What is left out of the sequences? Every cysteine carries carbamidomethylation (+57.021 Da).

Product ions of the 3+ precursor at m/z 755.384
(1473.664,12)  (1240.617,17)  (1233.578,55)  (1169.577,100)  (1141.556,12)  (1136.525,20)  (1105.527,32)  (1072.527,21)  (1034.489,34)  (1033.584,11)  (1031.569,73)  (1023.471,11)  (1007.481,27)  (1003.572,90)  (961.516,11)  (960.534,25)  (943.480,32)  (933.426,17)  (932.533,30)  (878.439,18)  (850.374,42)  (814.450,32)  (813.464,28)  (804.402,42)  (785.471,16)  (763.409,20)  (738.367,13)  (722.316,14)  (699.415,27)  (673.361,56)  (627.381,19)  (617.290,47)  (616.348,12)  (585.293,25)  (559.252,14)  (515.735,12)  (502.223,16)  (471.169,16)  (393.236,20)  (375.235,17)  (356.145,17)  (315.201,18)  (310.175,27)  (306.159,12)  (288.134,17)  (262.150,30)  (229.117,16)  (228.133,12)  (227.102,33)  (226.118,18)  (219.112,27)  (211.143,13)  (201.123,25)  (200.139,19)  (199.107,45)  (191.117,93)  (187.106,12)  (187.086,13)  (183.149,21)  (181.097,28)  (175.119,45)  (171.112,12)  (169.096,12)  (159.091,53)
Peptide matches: {"GGAK[Trimethyl]GLTWFAPEEDQM[Oxidation]LLSR": 0.55}
Peak assignments: imm(W) 159.091 | y1 175.119 | y2 262.150 | internal PEE 356.145 | y3 375.235 | internal PEED 471.169 | y10-64(2+) 585.293 | y10(2+) 617.290 | b7 627.381 | y6-64 699.415 | y6 763.409 | a8 785.471 | b8 813.464 | y7 878.439 | a9 932.533 | y8-64 943.480 | b9 960.534 | a10 1003.572 | y8 1007.481 | b10 1031.569 | y9-64 1072.527 | y9 1136.525 | y10-64 1169.577 | y10 1233.578 | y11-64 1240.617

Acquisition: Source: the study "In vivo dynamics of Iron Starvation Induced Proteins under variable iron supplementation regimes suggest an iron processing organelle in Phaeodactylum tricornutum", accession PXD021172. The sample is from Phaeodactylum tricornutum. The study follows the in vivo localisation of fluorescently tagged iron starvation induced proteins in the diatom Phaeodactylum tricornutum under different iron sources and iron status. A global proteomic analysis compared iron-deficient cells with iron-deficient cells exposed to the siderophore-analogue gallium-desferrichrome (Ga(III)-DFCH) to identify cellular responses to siderophores. The sample: material: cells. Proteolytic enzyme: trypsin. Note that the instrument was Q Exactive Plus.